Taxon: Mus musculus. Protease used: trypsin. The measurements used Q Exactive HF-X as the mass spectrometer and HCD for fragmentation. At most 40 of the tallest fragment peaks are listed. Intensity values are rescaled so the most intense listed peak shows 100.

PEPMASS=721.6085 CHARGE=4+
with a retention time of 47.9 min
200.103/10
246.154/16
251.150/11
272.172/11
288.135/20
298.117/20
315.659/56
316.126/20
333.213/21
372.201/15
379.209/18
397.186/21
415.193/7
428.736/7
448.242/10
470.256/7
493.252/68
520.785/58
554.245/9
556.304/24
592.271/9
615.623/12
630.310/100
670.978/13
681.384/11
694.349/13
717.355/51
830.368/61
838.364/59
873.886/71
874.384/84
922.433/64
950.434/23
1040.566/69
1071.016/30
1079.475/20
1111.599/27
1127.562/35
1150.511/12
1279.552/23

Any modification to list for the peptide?
No reportable modification.

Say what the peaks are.
379.209: y3 +GFR, 493.252: y4 +N, 630.310: y5 +H, 315.659: y5²⁺, 372.201: y6²⁺ +L, 1040.566: y9 +PSL, 520.785: y9²⁺, 1111.599: y10 +A, 556.304: y10²⁺, 694.349: y18³⁺, 950.434: b8, 1079.475: b9 +E, 1150.511: b10 +A, 1279.552: b11 +E, 830.368: b14²⁺ +KDH, 922.433: b16²⁺ +IA, 1071.016: b19²⁺ +PSL, 1127.562: b20²⁺ +L, 717.355: parent-NH3⁴⁺, 251.150: int(HI)

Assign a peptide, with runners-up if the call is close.
1. NTSRQESFEAEKDHIAPSLLHNGFR (99%)

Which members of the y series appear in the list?
y3, y4, y5, y6, y9, y10 and y18.

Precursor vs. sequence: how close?
By calculation the m/z is 721.6088, which means an error of -0.4 ppm.

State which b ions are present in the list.
b8, b9, b10, b11, b14, b16, b19 and b20.

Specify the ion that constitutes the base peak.
At m/z 630.310: y5, corresponding to the last 5 residues (HNGFR), charge 1+.